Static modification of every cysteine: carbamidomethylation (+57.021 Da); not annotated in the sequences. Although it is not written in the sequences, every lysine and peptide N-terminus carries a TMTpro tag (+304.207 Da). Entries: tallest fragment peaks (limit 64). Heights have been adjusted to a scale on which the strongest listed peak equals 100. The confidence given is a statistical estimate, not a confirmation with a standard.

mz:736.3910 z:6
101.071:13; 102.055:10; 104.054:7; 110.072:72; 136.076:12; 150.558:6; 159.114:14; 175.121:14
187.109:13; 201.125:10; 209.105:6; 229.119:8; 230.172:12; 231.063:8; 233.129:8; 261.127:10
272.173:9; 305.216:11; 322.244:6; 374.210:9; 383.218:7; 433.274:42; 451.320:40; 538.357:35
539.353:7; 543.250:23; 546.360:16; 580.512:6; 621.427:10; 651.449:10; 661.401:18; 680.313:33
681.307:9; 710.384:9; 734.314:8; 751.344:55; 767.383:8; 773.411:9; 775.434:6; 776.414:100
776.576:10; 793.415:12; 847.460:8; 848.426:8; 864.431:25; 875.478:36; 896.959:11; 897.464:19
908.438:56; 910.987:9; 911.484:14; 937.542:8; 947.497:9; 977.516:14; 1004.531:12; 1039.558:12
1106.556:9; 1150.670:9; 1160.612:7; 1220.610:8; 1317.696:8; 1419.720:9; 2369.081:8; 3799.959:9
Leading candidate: QIDDVLSVASVRPAVLQVECHPYLAQNELIAHCHAR (fairly high)
Modifications: only the fixed ones
Matched intensity: 62%
Backbone bonds with an ion: 16 of 35
Precursor neutral mass: 4412.302 Da
Peaks accounted for: 101.071 -> imm. Q, 102.055 -> imm. E, 110.072 -> imm. H, 136.076 -> imm. Y, 159.114 -> SV-CO internal, 175.121 -> y1, 187.109 -> SV internal, 201.125 -> LS internal, 209.105 -> AH internal, 229.119 -> ID internal, 231.063 -> DD internal, 233.129 -> PY-CO internal, 261.127 -> PY internal, 305.216 -> intact tag, 374.210 -> PYL internal, 383.218 -> y3, 433.274 -> b1, 543.250 -> y4, 546.360 -> b2, 680.313 -> y5, 734.314 -> y6-NH3, 751.344 -> y6, 776.414 -> b4, 848.426 -> y14²⁺, 864.431 -> y7, 875.478 -> b5, 896.959 -> y15²⁺, 897.464 -> y15²⁺+i, 977.516 -> y8, 1106.556 -> y9, 1220.610 -> y10, 1419.720 -> y12

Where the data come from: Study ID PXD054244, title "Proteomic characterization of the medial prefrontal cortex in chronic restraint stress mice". Sample species: Mus musculus. Experimental condition: material: medial prefrontal cortex. The protease here was trypsin. The measurements were made on Orbitrap Fusion Lumos.